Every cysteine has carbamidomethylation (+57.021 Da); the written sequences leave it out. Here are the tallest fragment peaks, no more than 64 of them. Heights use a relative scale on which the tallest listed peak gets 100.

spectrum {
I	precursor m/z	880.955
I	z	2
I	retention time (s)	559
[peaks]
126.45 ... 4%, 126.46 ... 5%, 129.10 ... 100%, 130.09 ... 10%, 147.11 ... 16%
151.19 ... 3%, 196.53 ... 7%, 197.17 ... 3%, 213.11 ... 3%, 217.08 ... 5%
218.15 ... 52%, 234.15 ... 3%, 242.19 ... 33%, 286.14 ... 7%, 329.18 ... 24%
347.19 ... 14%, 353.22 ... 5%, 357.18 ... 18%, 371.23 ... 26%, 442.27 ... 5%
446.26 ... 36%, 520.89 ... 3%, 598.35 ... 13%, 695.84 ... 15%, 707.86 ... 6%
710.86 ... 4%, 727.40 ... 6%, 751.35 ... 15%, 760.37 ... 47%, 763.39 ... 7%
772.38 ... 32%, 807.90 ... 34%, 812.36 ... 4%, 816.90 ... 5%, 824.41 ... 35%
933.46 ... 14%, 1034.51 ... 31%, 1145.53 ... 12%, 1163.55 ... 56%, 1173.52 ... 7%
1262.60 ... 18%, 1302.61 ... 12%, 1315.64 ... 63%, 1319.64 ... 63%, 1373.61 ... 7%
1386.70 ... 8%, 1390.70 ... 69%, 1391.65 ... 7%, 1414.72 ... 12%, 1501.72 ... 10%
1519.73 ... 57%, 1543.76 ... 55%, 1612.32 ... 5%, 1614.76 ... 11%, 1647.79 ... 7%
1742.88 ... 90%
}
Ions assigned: 147.11 (y(1)), 218.15 (y(2)), 347.19 (y(3)), 446.26 (y(4)), 933.46 (y(8)), 1034.51 (y(9)), 1163.55 (y(10)), 1262.60 (y(11)), 1319.64 (y(12)), 1390.70 (y(13)), 695.84 (y(13)(2+)), 1519.73 (y(14)), 760.37 (y(14)(2+)), 1647.79 (y(15)), 824.41 (y(15)(2+)), 242.19 (b(2)), 371.23 (b(3)), 442.27 (b(4)), 598.35 (b(6)), 727.40 (b(7)), 1315.64 (b(12)), 1414.72 (b(13)), 707.86 (b(13)(2+)), 1543.76 (b(14)), 772.38 (b(14)(2+)), 807.90 (b(15)(2+)), 129.10 (y(1)-H2O), 130.09 (y(1)-NH3), 329.18 (y(3)-H2O), 1145.53 (y(10)-H2O), 1302.61 (y(12)-NH3), 1501.72 (y(14)-H2O), 751.35 (y(14)-H2O(2+)), 353.22 (b(3)-H2O), 286.14 (int(GVE)), 357.18 (int(EAGV))
Peptide: LKEAGVETSREDVEAK - 99%
Chemical formula: C73H125N21O29
Calculated monoisotopic mass: 1759.8952 Da
Explained intensity: 84%
Bond coverage: 12 of 15
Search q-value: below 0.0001
Protein: Elongation factor 3 (SMACR_03040, A0A8S8ZNZ7)
Protein's organism: Sordaria macrospora
Measured neutral mass: 1759.895 Da
Residues the ladder does not order: S9-D12

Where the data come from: Material from Sordaria macrospora was analysed. Experimental condition: strain: R19027 (wild type); genotype: wild type; genome: PRJNA391581; material: mycelium; time: 7 days; medium: BMM liquid medium; method: trypsin digestion, pH 8. The protein sample was treated with trypsin for digestion.